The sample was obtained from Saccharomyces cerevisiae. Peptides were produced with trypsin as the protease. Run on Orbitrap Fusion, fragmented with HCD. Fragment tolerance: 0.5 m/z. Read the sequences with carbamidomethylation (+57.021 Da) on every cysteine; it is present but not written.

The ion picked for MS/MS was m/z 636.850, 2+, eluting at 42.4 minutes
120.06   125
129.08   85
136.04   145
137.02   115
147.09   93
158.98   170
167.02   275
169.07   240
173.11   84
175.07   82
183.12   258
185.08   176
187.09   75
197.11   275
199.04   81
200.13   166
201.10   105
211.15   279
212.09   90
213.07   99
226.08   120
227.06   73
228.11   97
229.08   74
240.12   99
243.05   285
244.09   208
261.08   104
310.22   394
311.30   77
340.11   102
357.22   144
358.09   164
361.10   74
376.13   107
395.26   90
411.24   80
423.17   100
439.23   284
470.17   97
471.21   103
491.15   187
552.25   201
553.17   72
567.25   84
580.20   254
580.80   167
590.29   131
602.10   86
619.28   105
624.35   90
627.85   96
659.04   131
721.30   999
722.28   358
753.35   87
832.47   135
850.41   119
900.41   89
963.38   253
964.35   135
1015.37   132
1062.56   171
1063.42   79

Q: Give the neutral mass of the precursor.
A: Multiplying (m/z − 1.00728) by 2 gives a neutral mass of 1271.685 Da.

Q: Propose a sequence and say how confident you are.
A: LPVLEPPEQDK[Label:13C(6)15N(2)] (99%)

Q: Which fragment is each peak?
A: 624.35 = y5, 721.30 = y6 +P, 361.10 = y6 2+, 850.41 = y7 +E, 963.38 = y8 +L, 1062.56 = y9 +V, 211.15 = b2 +LP, 310.22 = b3 +V, 423.17 = b4 +L, 552.25 = b5 +E, 183.12 = a2, 395.26 = a4, 627.85 = p-H2O 2+, 553.17 = b5 isotope, 722.28 = y6 isotope, 964.35 = y8 isotope, 1063.42 = y9 isotope